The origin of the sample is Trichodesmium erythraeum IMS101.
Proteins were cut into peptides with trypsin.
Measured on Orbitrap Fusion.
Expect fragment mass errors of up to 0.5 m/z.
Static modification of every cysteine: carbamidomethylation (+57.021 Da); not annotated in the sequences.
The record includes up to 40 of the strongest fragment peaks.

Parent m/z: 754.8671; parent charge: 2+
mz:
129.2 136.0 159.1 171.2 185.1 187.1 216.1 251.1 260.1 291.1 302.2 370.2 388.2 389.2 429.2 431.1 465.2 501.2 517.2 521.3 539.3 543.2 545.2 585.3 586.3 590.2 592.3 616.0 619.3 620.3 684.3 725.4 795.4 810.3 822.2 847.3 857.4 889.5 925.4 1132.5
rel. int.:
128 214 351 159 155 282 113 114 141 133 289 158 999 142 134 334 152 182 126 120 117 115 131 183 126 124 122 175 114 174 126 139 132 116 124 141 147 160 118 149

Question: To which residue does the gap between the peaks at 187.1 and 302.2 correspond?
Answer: The interval measures 115.1 and matches aspartate (D), residue mass 115.0.

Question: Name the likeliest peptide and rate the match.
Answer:
* SVDYDWEIIPSGK: 99%

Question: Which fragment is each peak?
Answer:
291.1	y3
388.2	y4
501.2	y5
187.1	b2
302.2	b3
129.2	y1-H2O
370.2	y4-H2O
725.4	y7-H2O
465.2	b4 or y8++
136.0	Y immonium
389.2	y4 iso1

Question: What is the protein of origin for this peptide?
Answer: DUF3110 domain-containing protein (Tery_0341, Q119L0), residues 68 to 80.

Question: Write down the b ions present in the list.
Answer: b2 and b3.

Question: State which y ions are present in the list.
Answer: y3, y4 and y5.

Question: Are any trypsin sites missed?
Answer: There are none.